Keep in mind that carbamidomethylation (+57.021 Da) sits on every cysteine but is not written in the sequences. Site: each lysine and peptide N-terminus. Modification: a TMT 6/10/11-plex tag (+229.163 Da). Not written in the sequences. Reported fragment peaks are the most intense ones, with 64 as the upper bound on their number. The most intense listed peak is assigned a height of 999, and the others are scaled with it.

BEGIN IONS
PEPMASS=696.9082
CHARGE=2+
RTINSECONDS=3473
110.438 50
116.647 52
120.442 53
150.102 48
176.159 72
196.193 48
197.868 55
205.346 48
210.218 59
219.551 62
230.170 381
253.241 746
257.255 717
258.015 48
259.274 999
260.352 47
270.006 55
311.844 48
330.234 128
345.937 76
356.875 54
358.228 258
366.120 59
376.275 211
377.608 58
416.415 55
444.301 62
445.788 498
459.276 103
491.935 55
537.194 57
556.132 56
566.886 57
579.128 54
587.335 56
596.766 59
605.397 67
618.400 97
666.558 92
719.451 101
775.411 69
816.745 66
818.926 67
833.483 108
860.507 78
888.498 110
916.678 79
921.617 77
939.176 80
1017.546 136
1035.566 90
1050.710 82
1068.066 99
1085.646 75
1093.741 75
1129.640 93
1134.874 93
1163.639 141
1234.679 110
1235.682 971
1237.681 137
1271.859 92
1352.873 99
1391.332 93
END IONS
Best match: QTQSTLEK - 0.90
Modified residues: only the fixed ones
Molecular formula: C54[13C]8H107N13[15N]2O20
Precursor error: -0.5 ppm
From protein: Uncharacterized protein (MGAL_10B085439, A0A8B6H792)
Protein's organism: Mytilus galloprovincialis
Observed mass: 1391.802 Da
Order not fixed by the main ion series: none
Peaks accounted for:
230.17  tag ion
330.23  a1
358.23  b1
376.28  y1
459.28  b2
587.34  b3
618.40  y3
719.45  y4
775.41  b5
860.51  a6
888.50  b6
1017.55  b7

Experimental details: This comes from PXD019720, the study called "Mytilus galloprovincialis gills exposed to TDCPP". The analysed material came from Mytilus galloprovincialis. Recorded for this sample: run type: fraction series; material: gills; mixed conditions: control, solvent control (acetone) and TDCPP 10 µg/L at 7 and 28 days; extract: high pH reversed-phase peptide fraction; fraction: fraction 4. The protein sample was treated with trypsin for digestion. The data come from LTQ Orbitrap Elite.